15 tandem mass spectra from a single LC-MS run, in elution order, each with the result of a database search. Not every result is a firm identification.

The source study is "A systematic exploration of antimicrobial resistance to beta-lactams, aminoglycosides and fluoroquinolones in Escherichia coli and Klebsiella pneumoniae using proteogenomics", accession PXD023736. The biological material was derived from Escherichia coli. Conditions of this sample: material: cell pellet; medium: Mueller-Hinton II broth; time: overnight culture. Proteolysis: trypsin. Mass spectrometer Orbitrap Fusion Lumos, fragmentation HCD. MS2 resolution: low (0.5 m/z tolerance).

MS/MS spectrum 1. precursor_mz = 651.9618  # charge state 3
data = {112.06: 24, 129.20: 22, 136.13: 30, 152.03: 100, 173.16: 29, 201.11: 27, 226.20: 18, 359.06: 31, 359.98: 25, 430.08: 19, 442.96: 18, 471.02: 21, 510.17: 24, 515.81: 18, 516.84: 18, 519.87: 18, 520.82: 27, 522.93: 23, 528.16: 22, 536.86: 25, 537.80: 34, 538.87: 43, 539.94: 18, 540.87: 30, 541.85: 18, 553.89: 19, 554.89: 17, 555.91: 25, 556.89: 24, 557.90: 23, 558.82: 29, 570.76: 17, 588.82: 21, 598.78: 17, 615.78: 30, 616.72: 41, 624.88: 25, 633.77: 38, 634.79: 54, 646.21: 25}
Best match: EAAEKDKVSN[Deamidated]QQDDM[Oxidation]TK
Conf.: doubtful
Close rivals: EAAEKDKVSNQQ[Deamidated]DDM[Oxidation]TK [doubtful]; EAAEKDKVSNQ[Deamidated]QDDM[Oxidation]TK [doubtful]
The fragments leave the site open.
Precursor neutral mass: 1952.864 Da
Fragment assignments for the first candidate:
m/z 201.11: b2
m/z 510.17: y4
m/z 646.21: precursor-H2O 3+

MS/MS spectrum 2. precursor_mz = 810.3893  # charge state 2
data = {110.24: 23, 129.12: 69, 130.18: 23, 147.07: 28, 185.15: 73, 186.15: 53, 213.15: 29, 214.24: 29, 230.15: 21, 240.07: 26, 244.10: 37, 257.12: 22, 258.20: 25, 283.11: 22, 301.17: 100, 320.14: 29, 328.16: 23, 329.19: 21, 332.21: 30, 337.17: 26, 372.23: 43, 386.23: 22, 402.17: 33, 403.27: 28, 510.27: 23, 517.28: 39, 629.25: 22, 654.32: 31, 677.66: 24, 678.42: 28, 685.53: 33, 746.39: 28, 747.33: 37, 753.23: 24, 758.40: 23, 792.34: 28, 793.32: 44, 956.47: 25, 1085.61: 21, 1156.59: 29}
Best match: AN[Deamidated]GGVAEM[Oxidation]DKINQQK
Conf.: leaning
Precursor neutral mass: 1618.764 Da
Fragment assignments:
m/z 129.12: y1-H2O
m/z 147.07: y1
m/z 244.10: b3
m/z 257.12: y2-H2O
m/z 258.20: y2-NH3
m/z 283.11: b4-H2O
m/z 301.17: b4
m/z 372.23: a5
m/z 386.23: y3-NH3
m/z 403.27: y3
m/z 517.28: y4
m/z 747.33: b8
m/z 758.40: y6
m/z 1085.61: b11-H2O

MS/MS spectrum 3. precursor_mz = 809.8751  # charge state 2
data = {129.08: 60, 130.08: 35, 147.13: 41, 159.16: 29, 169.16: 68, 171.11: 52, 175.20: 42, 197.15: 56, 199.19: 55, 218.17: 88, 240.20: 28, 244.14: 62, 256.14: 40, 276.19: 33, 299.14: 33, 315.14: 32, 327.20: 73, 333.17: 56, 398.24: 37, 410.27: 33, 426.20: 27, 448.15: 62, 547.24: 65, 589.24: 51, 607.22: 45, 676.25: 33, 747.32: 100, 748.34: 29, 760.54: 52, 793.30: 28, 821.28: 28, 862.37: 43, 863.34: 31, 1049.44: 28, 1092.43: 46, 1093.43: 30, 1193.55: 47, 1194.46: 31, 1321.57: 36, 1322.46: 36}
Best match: VPTGATTQ[Deamidated]DAEVDDAK
Conf.: fairly confident
PTMs: deamidation on Q8; Share of listed intensity explained: 64%; Source protein: L-asparaginase 2 (ansB, P00805); Protein's organism: Escherichia coli; Precursor neutral mass: 1617.736 Da; Order not fixed by the main ion series: G4-A5, T7-Q8
Fragment assignments:
m/z 129.08: y1-H2O
m/z 147.13: y1
m/z 169.16: a2
m/z 197.15: b2
m/z 218.17: y2
m/z 327.20: a4
m/z 333.17: y3
m/z 398.24: a5
m/z 426.20: b5
m/z 448.15: y4
m/z 547.24: y5
m/z 676.25: y6
m/z 747.32: y7
m/z 748.34: y7 isotope
m/z 760.54: y15 2+
m/z 862.37: y8
m/z 863.34: y8 isotope
m/z 1092.43: y10
m/z 1093.43: y10 isotope
m/z 1193.55: y11
m/z 1194.46: y11 isotope
m/z 1321.57: y13
m/z 1322.46: y13 isotope

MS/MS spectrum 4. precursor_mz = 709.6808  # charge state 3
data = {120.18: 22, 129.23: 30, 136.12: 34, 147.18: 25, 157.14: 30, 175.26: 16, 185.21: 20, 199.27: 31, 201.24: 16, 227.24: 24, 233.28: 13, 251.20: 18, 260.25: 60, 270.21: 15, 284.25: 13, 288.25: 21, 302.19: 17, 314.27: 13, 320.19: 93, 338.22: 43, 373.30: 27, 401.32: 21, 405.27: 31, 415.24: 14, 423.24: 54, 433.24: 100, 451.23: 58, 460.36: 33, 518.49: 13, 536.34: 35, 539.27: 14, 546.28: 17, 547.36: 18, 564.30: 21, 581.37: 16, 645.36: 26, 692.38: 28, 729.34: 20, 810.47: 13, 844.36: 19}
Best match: LLATHYQQTNLDW[Trp->Kynurenin]YNSR
Conf.: tentative
Precursor neutral mass: 2126.021 Da
Fragment assignments:
m/z 136.12: imm Y
m/z 157.14: y1-H2O
m/z 175.26: y1
m/z 199.27: a2
m/z 227.24: b2
m/z 270.21: a3 or y4 2+
m/z 536.34: b5 or y8 2+
m/z 539.27: y4
m/z 729.34: y5
m/z 810.47: b7-NH3
m/z 844.36: y6

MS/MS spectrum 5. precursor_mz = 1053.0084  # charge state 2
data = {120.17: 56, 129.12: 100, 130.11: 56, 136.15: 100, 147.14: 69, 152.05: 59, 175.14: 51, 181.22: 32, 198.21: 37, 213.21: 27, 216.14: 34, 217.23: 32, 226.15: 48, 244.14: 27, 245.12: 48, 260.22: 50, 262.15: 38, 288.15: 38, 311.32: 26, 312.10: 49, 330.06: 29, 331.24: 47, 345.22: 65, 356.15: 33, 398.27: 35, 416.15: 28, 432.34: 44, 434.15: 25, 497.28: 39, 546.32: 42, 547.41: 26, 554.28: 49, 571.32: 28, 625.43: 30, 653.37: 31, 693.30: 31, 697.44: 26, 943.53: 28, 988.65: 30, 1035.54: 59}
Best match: KSEPM[Oxidation]LNDTESYFNTAIK with an M+1 precursor
Conf.: fairly confident
PTMs: oxidation on M5; Share of listed intensity explained: 46%; Source protein: Maltose operon periplasmic protein (malM, P03841); Protein's organism: Escherichia coli; Precursor neutral mass: 2104.002 Da (M+1 peak); Order not fixed by the main ion series: P4-E10, S11-Y12
Fragment assignments:
m/z 120.17: imm F
m/z 129.12: y1-H2O
m/z 136.15: imm Y
m/z 147.14: y1
m/z 198.21: b2-H2O
m/z 216.14: b2
m/z 260.22: y2
m/z 331.24: y3
m/z 345.22: b3
m/z 432.34: y4
m/z 546.32: y5
m/z 571.32: b5-H2O
m/z 693.30: y6
m/z 697.44: b12-H2O 2+
m/z 943.53: y8
m/z 988.65: y17 2+

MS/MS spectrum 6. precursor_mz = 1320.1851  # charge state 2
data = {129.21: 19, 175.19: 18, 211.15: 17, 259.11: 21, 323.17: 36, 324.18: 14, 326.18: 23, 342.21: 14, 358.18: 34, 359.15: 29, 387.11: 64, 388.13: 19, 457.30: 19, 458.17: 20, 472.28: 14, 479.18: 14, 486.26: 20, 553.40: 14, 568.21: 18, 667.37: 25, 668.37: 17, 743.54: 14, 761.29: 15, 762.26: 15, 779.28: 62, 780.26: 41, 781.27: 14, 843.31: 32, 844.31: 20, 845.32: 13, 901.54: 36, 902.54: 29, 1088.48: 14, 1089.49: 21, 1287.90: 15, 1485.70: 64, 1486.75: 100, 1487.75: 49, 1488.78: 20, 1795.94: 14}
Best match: QMQVGGKDPLVPEEN[Deamidated]DKTTVIALR
Conf.: tentative
Precursor neutral mass: 2638.356 Da
Fragment assignments:
m/z 175.19: y1
m/z 342.21: y3-NH3
m/z 388.13: b3
m/z 472.28: y4
m/z 553.40: y5-H2O
m/z 901.54: y8
m/z 1486.75: y13
m/z 1487.75: y13 isotope
m/z 1795.94: y16

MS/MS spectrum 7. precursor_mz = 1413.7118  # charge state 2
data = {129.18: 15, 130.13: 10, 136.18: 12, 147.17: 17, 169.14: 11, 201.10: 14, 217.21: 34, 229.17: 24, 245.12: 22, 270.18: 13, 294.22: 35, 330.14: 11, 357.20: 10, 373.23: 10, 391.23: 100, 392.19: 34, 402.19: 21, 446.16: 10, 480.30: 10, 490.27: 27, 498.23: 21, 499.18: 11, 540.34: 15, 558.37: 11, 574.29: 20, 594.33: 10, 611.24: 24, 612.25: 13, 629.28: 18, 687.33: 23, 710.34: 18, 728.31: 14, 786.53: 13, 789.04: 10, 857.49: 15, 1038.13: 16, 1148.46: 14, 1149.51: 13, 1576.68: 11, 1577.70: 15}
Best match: EVVEQEYRDQGKDPATLDYVVPFK with an M+1 precursor
Conf.: fairly confident
PTMs: none; Share of listed intensity explained: 44%; Source protein: Glucose-6-phosphate isomerase (pgi, P0A6T2); Protein's organism: Escherichia coli; Precursor neutral mass: 2825.409 Da (M+1 peak); Order not fixed by the main ion series: E1-V2, V3-D9, Q10-D13, P14-V20
Fragment assignments:
m/z 129.18: y1-H2O
m/z 136.18: imm Y
m/z 147.17: y1
m/z 201.10: a2
m/z 229.17: b2
m/z 294.22: y2
m/z 373.23: y3-H2O
m/z 391.23: y3
m/z 392.19: y3 isotope
m/z 490.27: y4
m/z 789.04: b13 2+
m/z 1148.46: b9
m/z 1576.68: b13

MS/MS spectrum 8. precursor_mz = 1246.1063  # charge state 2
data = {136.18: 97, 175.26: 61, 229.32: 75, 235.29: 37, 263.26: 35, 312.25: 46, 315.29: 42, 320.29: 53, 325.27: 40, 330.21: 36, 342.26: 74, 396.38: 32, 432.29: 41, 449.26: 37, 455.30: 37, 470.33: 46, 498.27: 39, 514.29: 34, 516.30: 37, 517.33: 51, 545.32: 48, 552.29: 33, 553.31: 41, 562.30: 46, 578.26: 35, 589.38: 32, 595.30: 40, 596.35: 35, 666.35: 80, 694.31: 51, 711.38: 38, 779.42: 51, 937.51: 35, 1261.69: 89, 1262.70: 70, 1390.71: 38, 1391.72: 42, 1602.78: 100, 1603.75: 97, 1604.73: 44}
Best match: VYGYNNIPDEPVQASLIM[Oxidation]GTHR with an M+1 precursor
Conf.: leaning
Precursor neutral mass: 2490.198 Da (M+1 peak)
Fragment assignments:
m/z 136.18: imm Y
m/z 175.26: y1
m/z 235.29: a2
m/z 263.26: b2
m/z 312.25: y2
m/z 320.29: b3
m/z 455.30: a4
m/z 470.33: y4
m/z 711.38: b6

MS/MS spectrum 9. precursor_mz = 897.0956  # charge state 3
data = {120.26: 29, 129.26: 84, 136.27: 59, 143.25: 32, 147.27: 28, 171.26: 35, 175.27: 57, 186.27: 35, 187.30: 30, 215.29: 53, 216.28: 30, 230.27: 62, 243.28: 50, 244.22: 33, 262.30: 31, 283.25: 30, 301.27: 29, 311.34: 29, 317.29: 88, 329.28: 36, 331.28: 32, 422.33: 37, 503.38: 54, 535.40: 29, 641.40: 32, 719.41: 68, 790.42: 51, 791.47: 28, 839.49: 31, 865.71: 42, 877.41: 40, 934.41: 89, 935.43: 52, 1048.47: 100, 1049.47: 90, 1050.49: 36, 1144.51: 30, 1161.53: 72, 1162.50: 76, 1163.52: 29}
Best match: IEKDW[Trp->Kynurenin]YTLM[Oxidation]NTIINGSASEADAAR
Conf.: leaning
Precursor neutral mass: 2688.265 Da
Fragment assignments:
m/z 136.27: imm Y
m/z 175.27: y1
m/z 186.27: b3 2+
m/z 215.29: a2
m/z 243.28: b2
m/z 317.29: y3
m/z 503.38: y5
m/z 719.41: y7
m/z 790.42: y8
m/z 791.47: y8 isotope
m/z 839.49: b6
m/z 877.41: y9
m/z 934.41: y10
m/z 935.43: y10 isotope
m/z 1048.47: y11
m/z 1144.51: y12-NH3
m/z 1161.53: y12

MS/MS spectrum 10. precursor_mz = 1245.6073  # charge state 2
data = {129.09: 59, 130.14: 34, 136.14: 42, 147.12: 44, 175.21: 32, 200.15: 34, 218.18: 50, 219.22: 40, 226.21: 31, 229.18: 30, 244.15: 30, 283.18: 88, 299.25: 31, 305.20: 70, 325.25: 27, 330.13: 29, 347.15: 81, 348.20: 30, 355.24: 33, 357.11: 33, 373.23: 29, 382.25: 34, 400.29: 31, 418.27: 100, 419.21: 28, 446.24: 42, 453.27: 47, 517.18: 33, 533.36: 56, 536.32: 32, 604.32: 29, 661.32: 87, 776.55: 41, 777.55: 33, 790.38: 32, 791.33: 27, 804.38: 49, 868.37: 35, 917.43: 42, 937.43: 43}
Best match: M[Oxidation]AQVAVDHILGSENAFEGADLSAK with an M+1 precursor
Conf.: confident
PTMs: oxidation on M1; Share of listed intensity explained: 50%; Source protein: Nitrite reductase (NADH) large subunit (nirB, P08201); Protein's organism: Escherichia coli; Precursor neutral mass: 2489.200 Da (M+1 peak); Order not fixed by the main ion series: M1-Q3, V6-H8, I9-A15
Fragment assignments:
m/z 129.09: y1-H2O
m/z 147.12: y1
m/z 200.15: y2-H2O
m/z 218.18: y2
m/z 305.20: y3
m/z 330.13: b3-NH3
m/z 347.15: b3
m/z 418.27: y4
m/z 419.21: y4 isotope
m/z 446.24: b4
m/z 517.18: b5
m/z 533.36: y5
m/z 604.32: y6
m/z 661.32: y7
m/z 790.38: y8
m/z 868.37: b8
m/z 937.43: y9

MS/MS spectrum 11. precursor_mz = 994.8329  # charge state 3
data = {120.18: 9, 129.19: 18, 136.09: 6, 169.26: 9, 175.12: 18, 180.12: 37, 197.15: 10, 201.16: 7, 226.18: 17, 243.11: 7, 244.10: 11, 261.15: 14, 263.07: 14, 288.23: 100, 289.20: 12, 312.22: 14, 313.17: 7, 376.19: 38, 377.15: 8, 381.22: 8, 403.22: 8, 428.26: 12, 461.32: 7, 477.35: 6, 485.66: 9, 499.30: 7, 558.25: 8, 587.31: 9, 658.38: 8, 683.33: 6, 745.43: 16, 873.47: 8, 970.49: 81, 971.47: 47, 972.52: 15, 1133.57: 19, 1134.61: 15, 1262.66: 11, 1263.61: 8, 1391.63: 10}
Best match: LM[Oxidation]DLSINKNW[Trp->Kynurenin]IDKEEYPQSAAIDLR
Conf.: leaning
Precursor neutral mass: 2981.477 Da
Fragment assignments:
m/z 136.09: imm Y
m/z 175.12: y1
m/z 243.11: b2-H2O
m/z 244.10: b2-NH3
m/z 261.15: b2
m/z 288.23: y2
m/z 376.19: b3
m/z 377.15: b3 isotope
m/z 403.22: y3
m/z 461.32: a4
m/z 485.66: y9 2+
m/z 499.30: y4-NH3
m/z 558.25: b5-H2O
m/z 587.31: y5
m/z 658.38: y6
m/z 745.43: y7
m/z 873.47: y8
m/z 970.49: y9
m/z 971.47: y9 isotope
m/z 1133.57: y10
m/z 1134.61: y10 isotope
m/z 1262.66: y11
m/z 1263.61: y11 isotope
m/z 1391.63: y12

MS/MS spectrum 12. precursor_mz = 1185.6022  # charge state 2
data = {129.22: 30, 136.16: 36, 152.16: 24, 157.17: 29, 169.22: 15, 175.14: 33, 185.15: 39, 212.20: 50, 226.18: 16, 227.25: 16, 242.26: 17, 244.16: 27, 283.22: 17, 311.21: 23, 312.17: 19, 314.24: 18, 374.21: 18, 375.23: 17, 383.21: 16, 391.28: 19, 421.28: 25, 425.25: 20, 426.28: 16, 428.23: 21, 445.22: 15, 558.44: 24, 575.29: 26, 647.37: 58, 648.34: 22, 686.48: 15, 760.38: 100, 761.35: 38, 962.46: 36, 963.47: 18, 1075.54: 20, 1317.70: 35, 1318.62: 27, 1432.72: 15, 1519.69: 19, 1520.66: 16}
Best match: AIENFYISN[Deamidated]NKISDIPEFVR
Conf.: leaning
Close rivals: AIENFYISNN[Deamidated]KISDIPEFVR [doubtful]
The fragments leave the site open.
Source protein: Aspartate ammonia-lyase (aspA, Q8XDS0); Protein's organism: Escherichia coli; Precursor neutral mass: 2369.190 Da
Fragment assignments for the first candidate:
m/z 136.16: imm Y
m/z 157.17: a2
m/z 175.14: y1
m/z 185.15: b2
m/z 314.24: b3
m/z 421.28: y3
m/z 428.23: b4
m/z 575.29: b5
m/z 647.37: y5
m/z 648.34: y5 isotope
m/z 760.38: y6
m/z 761.35: y6 isotope
m/z 962.46: y8
m/z 963.47: y8 isotope
m/z 1075.54: y9
m/z 1317.70: y11
m/z 1318.62: y11 isotope
m/z 1432.72: y12
m/z 1519.69: y13
m/z 1520.66: y13 isotope

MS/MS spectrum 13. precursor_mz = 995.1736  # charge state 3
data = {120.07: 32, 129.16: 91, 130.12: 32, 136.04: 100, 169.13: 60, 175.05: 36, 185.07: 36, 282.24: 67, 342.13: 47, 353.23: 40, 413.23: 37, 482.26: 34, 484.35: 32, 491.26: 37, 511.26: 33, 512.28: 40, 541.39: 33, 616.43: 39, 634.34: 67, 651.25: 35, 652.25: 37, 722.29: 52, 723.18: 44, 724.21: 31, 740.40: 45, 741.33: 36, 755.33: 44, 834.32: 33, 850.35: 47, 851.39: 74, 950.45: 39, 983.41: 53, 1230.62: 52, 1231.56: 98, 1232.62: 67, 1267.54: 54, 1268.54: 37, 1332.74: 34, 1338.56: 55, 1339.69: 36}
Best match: DKPEDAVLDVQGIATVTPAIVQ[Deamidated]AC[Carbamidomethyl]TQDK
Conf.: leaning
Close rivals: DKPEDAVLDVQGIATVTPAIVQAC[Carbamidomethyl]TQ[Deamidated]DK [doubtful]
The fragments leave the site open.
Source protein: Acid stress chaperone HdeA (hdeA, P0AET0); Protein's organism: Escherichia coli; Precursor neutral mass: 2982.499 Da
Fragment assignments for the first candidate:
m/z 491.26: y4
m/z 616.43: y11 2+
m/z 634.34: b12 2+
m/z 651.25: y5
m/z 722.29: y6
m/z 755.33: b7
m/z 851.39: y7
m/z 950.45: y8
m/z 983.41: b9
m/z 1231.56: y11
m/z 1232.62: y11 isotope
m/z 1267.54: b12
m/z 1268.54: b12 isotope
m/z 1332.74: y12

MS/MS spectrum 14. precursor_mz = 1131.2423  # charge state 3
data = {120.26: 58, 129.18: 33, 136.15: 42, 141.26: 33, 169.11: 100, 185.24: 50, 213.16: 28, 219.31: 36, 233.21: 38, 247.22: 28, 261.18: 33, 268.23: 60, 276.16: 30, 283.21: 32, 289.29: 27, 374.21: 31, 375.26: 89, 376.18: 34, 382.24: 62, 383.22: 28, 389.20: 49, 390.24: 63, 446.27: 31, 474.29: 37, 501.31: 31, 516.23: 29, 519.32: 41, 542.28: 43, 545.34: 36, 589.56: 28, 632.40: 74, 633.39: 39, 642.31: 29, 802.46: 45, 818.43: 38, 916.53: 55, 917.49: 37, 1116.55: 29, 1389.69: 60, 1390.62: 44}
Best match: VFQVAKEN[Deamidated]NFALPAVNC[Carbamidomethyl]VGTDSINAVLETAAK
Conf.: leaning
Close rivals: VFQVAKENN[Deamidated]FALPAVNC[Carbamidomethyl]VGTDSINAVLETAAK [doubtful]
The fragments leave the site open.
Precursor neutral mass: 3390.705 Da
Fragment assignments for the first candidate:
m/z 120.26: imm F
m/z 129.18: y1-H2O
m/z 219.31: a2
m/z 247.22: b2
m/z 289.29: y3
m/z 375.26: b3
m/z 390.24: y4
m/z 474.29: b4
m/z 516.23: b9 2+
m/z 519.32: y5
m/z 545.34: b5
m/z 589.56: b10 2+
m/z 632.40: y6
m/z 633.39: y6 isotope
m/z 802.46: y8 or b7
m/z 916.53: y9
m/z 1116.55: y11
m/z 1389.69: y14
m/z 1390.62: y14 isotope

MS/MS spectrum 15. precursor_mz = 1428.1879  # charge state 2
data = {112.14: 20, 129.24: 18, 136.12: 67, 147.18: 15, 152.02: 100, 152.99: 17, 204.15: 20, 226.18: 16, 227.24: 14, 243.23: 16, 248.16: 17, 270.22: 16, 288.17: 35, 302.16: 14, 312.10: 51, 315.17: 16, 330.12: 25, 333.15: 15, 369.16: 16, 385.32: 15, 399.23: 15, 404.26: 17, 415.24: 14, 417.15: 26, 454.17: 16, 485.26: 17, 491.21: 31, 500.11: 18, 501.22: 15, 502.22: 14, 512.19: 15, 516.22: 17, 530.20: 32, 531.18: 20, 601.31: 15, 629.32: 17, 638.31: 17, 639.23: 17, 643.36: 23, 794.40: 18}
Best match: LVDGDELIGVDLTSGEDEVM[Oxidation]LFSAEGK with an M+1 precursor
Conf.: fairly confident
PTMs: oxidation on M20; Share of listed intensity explained: 22%; Source protein: DNA gyrase subunit A (gyrA, P0AES4); Protein's organism: Escherichia coli; Precursor neutral mass: 2854.361 Da (M+1 peak); Order not fixed by the main ion series: L1-G4, L7-L21
Fragment assignments:
m/z 147.18: y1
m/z 204.15: y2
m/z 315.17: y3-H2O
m/z 333.15: y3
m/z 385.32: b4
m/z 404.26: y4
m/z 491.21: y5
m/z 500.11: b5
m/z 601.31: a6
m/z 629.32: b6
m/z 638.31: y6